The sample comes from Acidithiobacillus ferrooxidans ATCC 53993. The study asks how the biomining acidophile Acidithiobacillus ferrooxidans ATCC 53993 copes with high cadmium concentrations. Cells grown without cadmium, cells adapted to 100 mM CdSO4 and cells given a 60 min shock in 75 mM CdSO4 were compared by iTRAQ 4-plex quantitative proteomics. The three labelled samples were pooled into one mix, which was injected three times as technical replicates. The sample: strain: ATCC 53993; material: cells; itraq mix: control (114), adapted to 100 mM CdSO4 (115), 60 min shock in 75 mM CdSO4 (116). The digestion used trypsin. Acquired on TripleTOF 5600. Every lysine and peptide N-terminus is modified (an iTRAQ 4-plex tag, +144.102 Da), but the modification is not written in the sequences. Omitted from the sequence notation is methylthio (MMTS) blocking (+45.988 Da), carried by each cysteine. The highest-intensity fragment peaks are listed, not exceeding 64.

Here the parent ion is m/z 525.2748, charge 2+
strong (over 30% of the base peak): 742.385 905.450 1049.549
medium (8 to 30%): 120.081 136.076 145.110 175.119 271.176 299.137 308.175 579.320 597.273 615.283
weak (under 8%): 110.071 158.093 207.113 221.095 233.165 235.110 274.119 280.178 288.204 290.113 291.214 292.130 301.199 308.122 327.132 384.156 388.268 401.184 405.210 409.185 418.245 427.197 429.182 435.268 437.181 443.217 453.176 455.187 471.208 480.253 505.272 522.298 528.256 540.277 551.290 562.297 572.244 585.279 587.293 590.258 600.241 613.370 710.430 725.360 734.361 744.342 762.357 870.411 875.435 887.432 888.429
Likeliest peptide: YYGSFIR 0.99
Mods: only the fixed ones | Elemental formula: C48[13C]3H72N11[15N]O12 | Error: -10.8 ppm | Share of listed intensity explained: 57% | Backbone bonds with an ion: 6 of 6 | Protein match: Hsp20/alpha crystallin family protein (DN052_15375, A0A2W1KDV3) | Residues whose order the peaks leave open: none
Peak identities: imm. F at 120.081, imm. Y at 136.076, intact tag at 145.110, y1-NH3 at 158.093, y1 at 175.119, y2-NH3 at 271.176, internal GSF-H2O at 274.119, a1 at 280.178, y2 at 288.204, internal YGS-H2O at 290.113, internal GSF at 292.130, internal YGS at 308.122, b1 at 308.175, internal GSFI at 405.210, y3-NH3 at 418.245, y3 at 435.268, internal YGSF at 455.187, y4-NH3 at 505.272, y4 at 522.298, b3 at 528.256, y5-NH3 at 562.297, y5 at 579.320, a4 at 587.293, b4-H2O at 597.273, b4 at 615.283, y6-NH3 at 725.360, a5 at 734.361, y6 at 742.385, b5-H2O at 744.342, b5 at 762.357, b6 at 875.435, precursor at 1049.549